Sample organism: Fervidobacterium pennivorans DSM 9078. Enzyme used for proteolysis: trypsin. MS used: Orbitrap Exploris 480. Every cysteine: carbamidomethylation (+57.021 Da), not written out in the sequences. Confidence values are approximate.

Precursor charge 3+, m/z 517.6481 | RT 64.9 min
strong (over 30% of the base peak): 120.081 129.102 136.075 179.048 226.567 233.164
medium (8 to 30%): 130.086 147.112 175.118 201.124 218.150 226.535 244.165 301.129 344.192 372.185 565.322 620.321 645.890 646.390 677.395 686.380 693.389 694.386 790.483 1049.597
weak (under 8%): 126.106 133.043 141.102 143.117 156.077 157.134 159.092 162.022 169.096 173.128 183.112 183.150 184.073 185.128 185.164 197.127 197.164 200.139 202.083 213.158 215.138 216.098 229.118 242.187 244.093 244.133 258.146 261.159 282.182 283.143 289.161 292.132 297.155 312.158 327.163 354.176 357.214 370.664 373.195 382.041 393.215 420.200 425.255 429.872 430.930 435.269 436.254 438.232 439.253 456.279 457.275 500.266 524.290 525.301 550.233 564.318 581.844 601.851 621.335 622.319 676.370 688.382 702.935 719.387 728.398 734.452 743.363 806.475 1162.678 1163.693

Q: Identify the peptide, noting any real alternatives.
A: FLKIDKIQFSIAK (99%)

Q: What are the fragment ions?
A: 120.081: Imm-F | 129.102: y1-H2O | 233.164: a2 | 147.112: y1 | 130.086: y1-NH3 | 646.390: y11++ M+1 | 218.150: y2 | 645.890: y11++ | 201.124: y2-NH3 | 693.389: y6 | 1049.597: y9 | 581.844: y10++ | 806.475: y7 | 676.370: y6-NH3 | 525.301: y9++ | 200.139: y2-H2O | 261.159: b2 | 430.930: y11+++ | 1162.678: y10 | 357.214: internal-KID | 601.851: b10-H2O++